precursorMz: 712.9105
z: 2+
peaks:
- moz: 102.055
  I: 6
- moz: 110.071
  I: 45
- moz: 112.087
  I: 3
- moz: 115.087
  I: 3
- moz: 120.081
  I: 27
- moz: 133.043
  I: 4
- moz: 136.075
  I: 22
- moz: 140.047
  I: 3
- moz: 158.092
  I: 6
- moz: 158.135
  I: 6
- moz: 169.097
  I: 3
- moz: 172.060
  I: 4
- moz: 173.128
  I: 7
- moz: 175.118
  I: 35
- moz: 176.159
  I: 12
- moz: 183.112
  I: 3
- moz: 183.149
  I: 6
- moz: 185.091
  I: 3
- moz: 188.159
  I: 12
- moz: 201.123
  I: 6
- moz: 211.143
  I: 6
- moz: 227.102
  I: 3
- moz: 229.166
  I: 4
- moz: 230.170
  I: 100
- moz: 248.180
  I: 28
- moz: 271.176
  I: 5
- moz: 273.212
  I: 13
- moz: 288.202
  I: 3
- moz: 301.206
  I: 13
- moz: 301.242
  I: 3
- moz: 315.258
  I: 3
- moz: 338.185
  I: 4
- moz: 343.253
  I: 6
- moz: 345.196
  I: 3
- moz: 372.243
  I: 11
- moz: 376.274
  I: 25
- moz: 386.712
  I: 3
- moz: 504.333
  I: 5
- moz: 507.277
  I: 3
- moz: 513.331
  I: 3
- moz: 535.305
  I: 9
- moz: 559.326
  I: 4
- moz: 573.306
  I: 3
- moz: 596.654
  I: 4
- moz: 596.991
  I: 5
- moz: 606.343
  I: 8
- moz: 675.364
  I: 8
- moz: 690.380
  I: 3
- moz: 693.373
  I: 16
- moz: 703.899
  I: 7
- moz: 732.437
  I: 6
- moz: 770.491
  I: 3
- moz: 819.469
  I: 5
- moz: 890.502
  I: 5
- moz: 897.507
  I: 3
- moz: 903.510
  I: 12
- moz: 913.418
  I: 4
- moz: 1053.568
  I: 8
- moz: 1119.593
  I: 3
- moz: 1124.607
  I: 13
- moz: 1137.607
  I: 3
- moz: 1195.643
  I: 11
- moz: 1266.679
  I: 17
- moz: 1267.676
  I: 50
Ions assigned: cleaved tag = 230.170, y(1) = 175.118, immonium F = 120.081, immonium Y = 136.075, b(5) = 693.373, y(10) = 1124.607, b(1) = 301.206, a(1) = 273.212, b(7) = 903.510, b(2) = 372.243, b(3) = 535.305, b(4) = 606.343, y(9) = 1053.568, b(5)-H2O = 675.364, precursor-H2O++ = 703.899, y(6) = 732.437, y(1)-NH3 = 158.092, y(8) = 890.502, y(7) = 819.469, y(2)-NH3 = 271.176, y(2) = 288.202, immonium R-NH3 = 112.087, b(9)-H2O = 1119.593, b(9) = 1137.607
Match: (+229.16)-AAYASPIFSIR (firm)
Calculated monoisotopic mass: 1423.8026 Da
Share of listed intensity explained: 51%
Bond coverage: 8 of 10
Source protein: GTPase-activating Rap/Ran-GAP domain-like protein 3 (NEMVEDRAFT_v1g119459, A7SIF7)
Location: 300-310
Organism: Nematostella vectensis
Stretches of unproven order: P6-I7, F8-S9

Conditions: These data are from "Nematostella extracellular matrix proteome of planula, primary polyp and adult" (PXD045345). The sample material stems from Nematostella vectensis. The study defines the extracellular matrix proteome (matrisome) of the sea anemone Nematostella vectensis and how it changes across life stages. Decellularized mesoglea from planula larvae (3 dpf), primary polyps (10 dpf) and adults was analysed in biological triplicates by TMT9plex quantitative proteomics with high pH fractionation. Sample details: material: decellularized mesoglea (extracellular matrix). Protein cleavage by trypsin. Tandem mass spectra were obtained on Q Exactive.